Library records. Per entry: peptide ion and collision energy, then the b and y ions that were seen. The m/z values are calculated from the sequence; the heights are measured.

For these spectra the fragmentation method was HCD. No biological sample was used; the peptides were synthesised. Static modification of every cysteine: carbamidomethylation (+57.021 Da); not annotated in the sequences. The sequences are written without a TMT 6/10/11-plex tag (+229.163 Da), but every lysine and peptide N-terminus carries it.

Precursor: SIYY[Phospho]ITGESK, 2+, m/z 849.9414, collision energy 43
317.202:100 (b1);
376.276:24 (y1);
430.286:57 (b2);
463.308:36 (y2);
592.350:9 (y3);
593.350:51 (b3);
649.372:23 (y4);
750.419:21 (y5);
836.379:22 (b4);
863.504:10 (y6);
949.463:5 (b5);
1106.533:2 (y7);
1107.532:2 (b7);
1269.597:2 (y8)

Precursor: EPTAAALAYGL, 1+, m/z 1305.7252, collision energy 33
352.187:2 (y3);
359.213:73 (b1);
456.266:6 (b2);
557.313:17 (b3);
628.350:41 (b4);
699.387:68 (b5);
770.425:100 (b6);
883.509:82 (b7);
947.520:4 (y10);
954.546:71 (b8);
1117.609:20 (b9);
1174.631:7 (b10)

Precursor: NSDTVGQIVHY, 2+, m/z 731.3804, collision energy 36
319.140:44 (y2);
344.213:5 (b1);
418.208:4 (y3);
431.245:3 (b2);
546.272:25 (b3);
647.320:37 (b4);
746.388:29 (b5);
803.410:28 (b6);
931.468:100 (b7);
1044.552:32 (b8);
1143.621:13 (b9)

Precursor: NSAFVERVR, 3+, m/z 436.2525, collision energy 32
175.119:100 (y1);
215.648:21 (y3++);
274.187:9 (y2);
329.703:4 (y5++);
344.213:10 (b1);
403.238:11 (y6++);
430.288:25 (y3);
431.245:41 (b2);
438.756:4 (y7++);
482.272:6 (y8++);
502.282:79 (b3);
517.285:34 (b7++);
559.331:12 (y4);
566.819:20 (b8++);
649.351:58 (b4);
658.399:10 (y5);
748.419:12 (b5);
805.468:5 (y6);
877.462:10 (b6)

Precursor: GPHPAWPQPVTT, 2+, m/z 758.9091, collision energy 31
120.066:1 (y1);
221.113:16 (y2);
287.192:2 (b1);
320.182:2 (y3);
417.234:52 (y4);
438.240:42 (b6++);
486.766:24 (b7++);
521.303:64 (b3);
545.293:2 (y5);
550.796:86 (b8++);
599.322:11 (b9++);
618.356:4 (b4);
642.346:21 (y6);
648.856:23 (b10++);
689.393:55 (b5);
828.425:5 (y7);
875.473:100 (b6);
972.525:3 (b7);
996.515:3 (y9);
1100.584:64 (b8);
1296.705:3 (b10)

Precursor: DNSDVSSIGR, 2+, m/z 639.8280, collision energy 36
175.119:68 (y1);
232.140:6 (y2);
345.197:22 (b1);
432.257:6 (y4);
459.240:6 (b2);
519.289:12 (y5);
546.272:5 (b3);
618.357:87 (y6);
661.299:100 (b4);
733.384:8 (y7);
760.367:20 (b5);
820.416:11 (y8);
847.399:24 (b6);
934.459:79 (y9);
1047.516:7 (b8);
1104.537:23 (b9)

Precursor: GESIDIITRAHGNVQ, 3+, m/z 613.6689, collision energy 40
147.076:44 (y1);
246.145:9 (y2);
287.192:5 (b1);
416.234:13 (b2);
503.266:47 (b3);
607.851:20 (b9++);
616.350:17 (b4);
643.369:24 (b10++);
711.899:9 (b11++);
712.386:7 (y13++);
731.377:100 (b5);
740.409:9 (b12++);
781.406:2 (y7);
797.431:26 (b13++);
844.461:22 (b6);
882.454:6 (y8);
957.545:5 (b7);
995.538:3 (y9)